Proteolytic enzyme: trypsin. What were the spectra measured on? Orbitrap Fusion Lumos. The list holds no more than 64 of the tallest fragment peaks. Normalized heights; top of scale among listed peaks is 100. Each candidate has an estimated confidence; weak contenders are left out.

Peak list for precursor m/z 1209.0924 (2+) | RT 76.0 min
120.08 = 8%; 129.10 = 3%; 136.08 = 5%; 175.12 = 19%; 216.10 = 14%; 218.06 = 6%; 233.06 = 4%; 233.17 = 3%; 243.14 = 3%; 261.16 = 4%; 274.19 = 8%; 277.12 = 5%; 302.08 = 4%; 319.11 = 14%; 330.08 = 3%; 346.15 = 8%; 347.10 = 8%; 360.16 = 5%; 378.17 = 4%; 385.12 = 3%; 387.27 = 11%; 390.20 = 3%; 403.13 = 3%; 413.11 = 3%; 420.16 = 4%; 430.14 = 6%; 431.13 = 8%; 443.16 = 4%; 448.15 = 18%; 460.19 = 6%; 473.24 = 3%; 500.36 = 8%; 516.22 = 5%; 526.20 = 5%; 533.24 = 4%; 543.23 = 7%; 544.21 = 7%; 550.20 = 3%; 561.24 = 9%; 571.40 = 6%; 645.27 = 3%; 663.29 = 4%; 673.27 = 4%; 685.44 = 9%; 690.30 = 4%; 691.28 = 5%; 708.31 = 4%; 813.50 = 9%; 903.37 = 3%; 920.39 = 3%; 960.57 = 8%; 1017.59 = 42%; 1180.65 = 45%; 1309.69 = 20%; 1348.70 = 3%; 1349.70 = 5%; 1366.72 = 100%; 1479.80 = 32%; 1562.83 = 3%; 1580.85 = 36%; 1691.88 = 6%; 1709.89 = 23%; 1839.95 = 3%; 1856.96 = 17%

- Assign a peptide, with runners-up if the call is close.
  TNCELFETLGEYGFQNALLVR, probability 99%

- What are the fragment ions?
  imm. F at 120.08; imm. Y at 136.08; y1 at 175.12; b2 at 216.10; int(NC) at 218.06; int(CE) at 233.06; int(LF-CO) at 233.17; int(EL) at 243.14; int(LF) at 261.16; y2 at 274.19; int(FE) at 277.12; b3-NH3 at 302.08; b3 at 319.11; int(CEL) at 346.15; int(NCE) at 347.10; int(FET-H2O) at 360.16; int(FET) at 378.17; y3 at 387.27; int(ELF) at 390.20; a4 at 420.16; b4-H2O at 430.14; b4-NH3 at 431.13; b4 at 448.15; int(NCEL) at 460.19; y4 at 500.36; a5 at 533.24; b5-H2O at 543.23; b5-NH3 at 544.21; b5 at 561.24; y5 at 571.40; y6 at 685.44; b6-H2O at 690.30; b6-NH3 at 691.28; b6 at 708.31; y7 at 813.50; b8-H2O at 920.39; y8 at 960.57; y9 at 1017.59; y10 at 1180.65; y11 at 1309.69; y12-H2O at 1348.70; y12-NH3 at 1349.70; y12 at 1366.72; y13 at 1479.80; y14-H2O at 1562.83; y14 at 1580.85; y15-H2O at 1691.88; y15 at 1709.89; y16-NH3 at 1839.95; y16 at 1856.96

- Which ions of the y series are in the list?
  y1, y2, y3, y4, y5, y6, y7, y8, y9, y10, y11, y12, y13, y14, y15 and y16.

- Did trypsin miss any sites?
  None were missed.

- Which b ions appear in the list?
  b2, b3, b4, b5 and b6.

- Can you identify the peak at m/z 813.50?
  The annotation at m/z 813.50 is y7, which stands for the last 7 residues (QNALLVR), charge 1+.